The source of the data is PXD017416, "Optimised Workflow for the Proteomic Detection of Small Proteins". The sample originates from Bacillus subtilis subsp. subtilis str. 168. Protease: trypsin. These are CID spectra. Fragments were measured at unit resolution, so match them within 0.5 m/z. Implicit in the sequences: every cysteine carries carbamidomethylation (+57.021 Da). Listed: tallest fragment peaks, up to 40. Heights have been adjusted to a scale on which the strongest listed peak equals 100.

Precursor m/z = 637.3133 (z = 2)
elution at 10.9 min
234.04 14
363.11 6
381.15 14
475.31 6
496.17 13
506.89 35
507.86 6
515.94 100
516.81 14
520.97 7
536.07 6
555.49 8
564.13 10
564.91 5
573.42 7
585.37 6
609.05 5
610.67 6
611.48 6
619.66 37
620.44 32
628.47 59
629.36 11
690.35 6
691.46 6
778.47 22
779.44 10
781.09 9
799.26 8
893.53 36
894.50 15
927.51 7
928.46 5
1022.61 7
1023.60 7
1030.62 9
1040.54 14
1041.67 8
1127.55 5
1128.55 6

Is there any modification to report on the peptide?
Nope.

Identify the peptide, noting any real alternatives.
{"GWHDSSEKISK": "confident"}

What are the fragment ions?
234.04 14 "y2"
363.11 6 "b3-H2O"
381.15 14 "b3"
475.31 6 "y4"
496.17 13 "b4"
506.89 35 "y9-H2O++"
507.86 6 "n/a"
515.94 100 "y9++"
516.81 14 "n/a"
520.97 7 "b9++"
536.07 6 "n/a"
555.49 8 "n/a"
564.13 10 "n/a"
564.91 5 "n/a"
573.42 7 "n/a"
585.37 6 "n/a"
609.05 5 "y10++"
610.67 6 "n/a"
611.48 6 "n/a"
619.66 37 "n/a"
620.44 32 "n/a"
628.47 59 "precursor-H2O++"
629.36 11 "n/a"
690.35 6 "n/a"
691.46 6 "y6"
778.47 22 "y7"
779.44 10 "y7 iso1"
781.09 9 "n/a"
799.26 8 "b7"
893.53 36 "y8"
894.50 15 "y8 iso1"
927.51 7 "b8"
928.46 5 "b8 iso1"
1022.61 7 "b9-H2O"
1023.60 7 "n/a"
1030.62 9 "y9"
1040.54 14 "b9"
1041.67 8 "b9 iso1"
1127.55 5 "b10"
1128.55 6 "n/a"

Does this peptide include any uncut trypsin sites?
Number missed: 1, directly after K8.

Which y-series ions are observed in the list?
y2, y4, y6, y7, y8, y9 and y10.

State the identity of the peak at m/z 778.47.
Identity of m/z 778.47: y7 - the last 7 residues (SSEKISK), charge 1+.

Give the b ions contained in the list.
b3, b4, b7, b8, b9 and b10.